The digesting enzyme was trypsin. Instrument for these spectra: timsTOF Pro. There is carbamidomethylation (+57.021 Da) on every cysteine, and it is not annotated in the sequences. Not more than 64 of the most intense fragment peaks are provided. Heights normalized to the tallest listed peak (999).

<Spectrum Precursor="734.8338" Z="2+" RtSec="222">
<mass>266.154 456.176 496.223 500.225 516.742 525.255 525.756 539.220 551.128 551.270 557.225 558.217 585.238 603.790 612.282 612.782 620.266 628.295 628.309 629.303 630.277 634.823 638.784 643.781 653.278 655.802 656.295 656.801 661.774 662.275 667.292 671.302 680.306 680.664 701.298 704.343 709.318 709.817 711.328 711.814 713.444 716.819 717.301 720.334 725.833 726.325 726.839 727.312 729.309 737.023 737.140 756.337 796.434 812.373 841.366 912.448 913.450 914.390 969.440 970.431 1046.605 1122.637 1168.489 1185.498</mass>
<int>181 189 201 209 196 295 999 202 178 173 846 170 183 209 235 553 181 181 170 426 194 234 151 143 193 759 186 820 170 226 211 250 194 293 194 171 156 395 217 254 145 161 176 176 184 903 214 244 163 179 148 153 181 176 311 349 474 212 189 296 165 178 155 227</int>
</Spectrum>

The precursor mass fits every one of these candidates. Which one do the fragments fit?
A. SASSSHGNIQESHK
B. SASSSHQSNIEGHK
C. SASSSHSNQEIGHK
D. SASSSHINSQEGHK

A
Ion matches (b and y): 9 for A, 7 for B, 6 for C and 7 for D.

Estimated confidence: 99%
Peak labels: 726.325 = parent-NH3 2+, 557.225 = b6, 655.802 = y12 2+, 912.448 = y8, 841.366 = b9, 525.255 = y9 2+, 612.282 = y11 2+, 1185.498 = b12, 662.275 = b13 2+ 13C, 539.220 = b6-H2O, 516.742 = y9-NH3 2+, 653.278 = b13-NH3 2+, 969.440 = b10, 725.833 = parent-H2O 2+, 628.309 = y5, 661.774 = b13 2+, 1168.489 = b12-NH3